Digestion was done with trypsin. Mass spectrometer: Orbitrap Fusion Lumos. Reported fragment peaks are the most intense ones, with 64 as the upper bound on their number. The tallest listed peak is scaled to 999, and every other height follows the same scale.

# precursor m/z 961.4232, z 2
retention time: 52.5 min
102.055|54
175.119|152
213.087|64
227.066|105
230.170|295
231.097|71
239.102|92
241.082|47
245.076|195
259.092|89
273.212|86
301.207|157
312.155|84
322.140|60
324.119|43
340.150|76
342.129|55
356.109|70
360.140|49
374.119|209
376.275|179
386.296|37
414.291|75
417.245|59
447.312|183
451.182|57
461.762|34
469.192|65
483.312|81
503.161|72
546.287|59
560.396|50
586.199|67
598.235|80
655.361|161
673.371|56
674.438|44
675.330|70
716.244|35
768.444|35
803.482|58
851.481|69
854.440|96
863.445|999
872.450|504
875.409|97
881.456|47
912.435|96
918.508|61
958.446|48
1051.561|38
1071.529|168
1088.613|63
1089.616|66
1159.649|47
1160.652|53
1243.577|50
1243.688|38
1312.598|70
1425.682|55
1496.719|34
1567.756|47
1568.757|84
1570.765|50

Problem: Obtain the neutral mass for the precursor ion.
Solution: 1920.832 Da, i.e. (m/z − 1.00728) × 2.

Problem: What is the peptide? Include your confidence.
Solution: (+229.16)-AIS(+79.97)GDLT(+79.97)AEEELER (confidence 0.99)

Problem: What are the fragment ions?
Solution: 102.055 imm E; 175.119 y1; 230.170 cleaved tag; 273.212 a1; 301.207 b1; 386.296 a2; 414.291 b2; 417.245 y3; 483.312 b3-H3PO4; 546.287 y4; 655.361 b5-H3PO4; 675.330 y5; 768.444 b6-H3PO4; 875.409 y7; 912.435 precursor-H3PO4^2; 958.446 y8-H3PO4; 1071.529 y9-H3PO4; 1243.577 y11-H3PO4

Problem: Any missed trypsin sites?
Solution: No missed sites.

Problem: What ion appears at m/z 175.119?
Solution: You are looking at y1 at m/z 175.119, which corresponds to the last residue (R), charge 1+.

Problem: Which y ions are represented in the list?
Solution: y1, y3, y4, y5 and y7.

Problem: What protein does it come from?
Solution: Voltage-dependent L-type calcium channel subunit alpha-1S (Cacna1s, Q02789), residues 1573 to 1586.